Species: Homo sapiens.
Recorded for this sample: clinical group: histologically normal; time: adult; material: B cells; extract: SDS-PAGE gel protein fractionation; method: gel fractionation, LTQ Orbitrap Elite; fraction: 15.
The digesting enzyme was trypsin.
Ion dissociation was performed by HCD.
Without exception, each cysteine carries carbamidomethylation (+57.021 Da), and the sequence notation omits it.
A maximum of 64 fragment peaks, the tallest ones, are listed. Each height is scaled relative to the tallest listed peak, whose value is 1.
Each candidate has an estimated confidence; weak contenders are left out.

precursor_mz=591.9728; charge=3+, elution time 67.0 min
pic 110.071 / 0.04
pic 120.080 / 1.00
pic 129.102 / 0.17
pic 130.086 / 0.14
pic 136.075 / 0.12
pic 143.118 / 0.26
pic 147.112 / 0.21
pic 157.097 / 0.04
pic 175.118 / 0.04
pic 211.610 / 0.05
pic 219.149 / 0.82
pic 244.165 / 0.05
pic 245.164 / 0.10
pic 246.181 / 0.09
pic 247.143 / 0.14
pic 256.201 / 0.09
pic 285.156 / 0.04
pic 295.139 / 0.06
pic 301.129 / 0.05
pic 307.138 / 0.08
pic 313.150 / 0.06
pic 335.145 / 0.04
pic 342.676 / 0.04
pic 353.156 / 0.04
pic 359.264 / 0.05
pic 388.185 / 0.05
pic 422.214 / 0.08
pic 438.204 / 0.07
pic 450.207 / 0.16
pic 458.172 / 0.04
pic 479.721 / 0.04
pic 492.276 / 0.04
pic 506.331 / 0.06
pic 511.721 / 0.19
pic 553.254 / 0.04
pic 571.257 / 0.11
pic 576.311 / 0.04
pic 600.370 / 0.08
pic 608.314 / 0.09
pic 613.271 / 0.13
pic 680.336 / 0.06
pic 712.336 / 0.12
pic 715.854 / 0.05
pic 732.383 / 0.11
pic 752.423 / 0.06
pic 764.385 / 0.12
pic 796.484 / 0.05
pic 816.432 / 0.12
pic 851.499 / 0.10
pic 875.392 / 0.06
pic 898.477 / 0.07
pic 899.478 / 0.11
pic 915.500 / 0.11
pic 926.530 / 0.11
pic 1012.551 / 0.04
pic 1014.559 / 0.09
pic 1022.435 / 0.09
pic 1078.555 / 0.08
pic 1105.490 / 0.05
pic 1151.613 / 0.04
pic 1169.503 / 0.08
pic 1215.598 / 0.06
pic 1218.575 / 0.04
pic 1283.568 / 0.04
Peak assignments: 147.112 y1 +K, 246.181 y2 +V, 359.264 y3 +L, 506.331 y4 +F, 816.432 y6 +YM[Oxidation], 915.500 y7 +V, 1078.555 y8 +Y, 608.314 y9^2 +H, 715.854 y11^2 +SQ, 764.385 y12^2 +P, 247.143 b2 +FV, 129.102 y1-H2O, 130.086 y1-NH3, 851.499 y7-CH4SO, 898.477 y7-NH3, 1014.559 y8-CH4SO, 576.311 y9-CH4SO^2, 732.383 y12-CH4SO^2, 219.149 a2, 295.139 int(PSQ-H2O), 301.129 int(HY), 313.150 int(PSQ), 335.145 int(SQH-H2O), 353.156 int(SQH), 450.207 int(PSQH), 458.172 int(YM[Oxidation]F), 571.257 int(YM[Oxidation]FL), 613.271 int(PSQHY), 712.336 int(PSQHYV), 110.071 imm H, 120.080 imm F, 136.075 imm Y
Candidate sequences:
  FVPSQHYVYM[Oxidation]FLVK | secure
Mods: oxidation on M10; Elemental formula: C87H124N18O20S; Monoisotopic mass: 1772.8960 Da; Precursor mass error: +0.3 ppm; Protein's organism: Homo sapiens; Neutral mass: 1772.897 Da